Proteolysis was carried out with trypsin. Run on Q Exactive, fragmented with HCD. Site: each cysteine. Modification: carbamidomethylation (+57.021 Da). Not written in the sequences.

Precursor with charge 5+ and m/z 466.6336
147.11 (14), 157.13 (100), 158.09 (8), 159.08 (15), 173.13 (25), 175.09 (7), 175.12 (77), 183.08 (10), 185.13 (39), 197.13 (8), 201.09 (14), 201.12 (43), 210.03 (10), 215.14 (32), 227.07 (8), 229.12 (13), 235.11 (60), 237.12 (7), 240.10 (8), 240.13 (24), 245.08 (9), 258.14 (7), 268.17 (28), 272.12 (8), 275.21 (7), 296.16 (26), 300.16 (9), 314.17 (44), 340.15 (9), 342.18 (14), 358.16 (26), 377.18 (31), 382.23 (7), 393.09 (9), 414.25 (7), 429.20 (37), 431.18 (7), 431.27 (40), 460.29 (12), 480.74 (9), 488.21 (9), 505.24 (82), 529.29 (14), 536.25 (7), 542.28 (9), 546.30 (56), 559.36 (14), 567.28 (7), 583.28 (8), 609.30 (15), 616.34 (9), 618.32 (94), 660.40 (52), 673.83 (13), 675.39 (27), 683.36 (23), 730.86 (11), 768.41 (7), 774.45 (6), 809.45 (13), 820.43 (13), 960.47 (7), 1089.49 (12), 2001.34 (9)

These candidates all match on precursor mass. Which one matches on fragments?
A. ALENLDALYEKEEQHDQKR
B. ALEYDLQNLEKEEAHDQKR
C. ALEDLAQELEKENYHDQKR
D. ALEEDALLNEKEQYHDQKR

C. The b and y ion matches total 7 for A, 9 for B, 13 for C and 7 for D.

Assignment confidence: 99%
Marked peaks: 157.13 [a2], 158.09 [y1-17], 175.12 [y1], 185.13 [b2], 296.16 [b3-18], 300.16 [internal DLA], 314.17 [b3], 340.15 [internal LED-18], 342.18 [y5^2], 358.16 [internal LED], 414.25 [y3-17], 429.20 [b4], 431.27 [y3], 480.74 [y7^2], 536.25 [y8-18^2], 542.28 [b5], 546.30 [y4], 609.30 [y9^2], 673.83 [y10^2], 683.36 [y5], 960.47 [y7]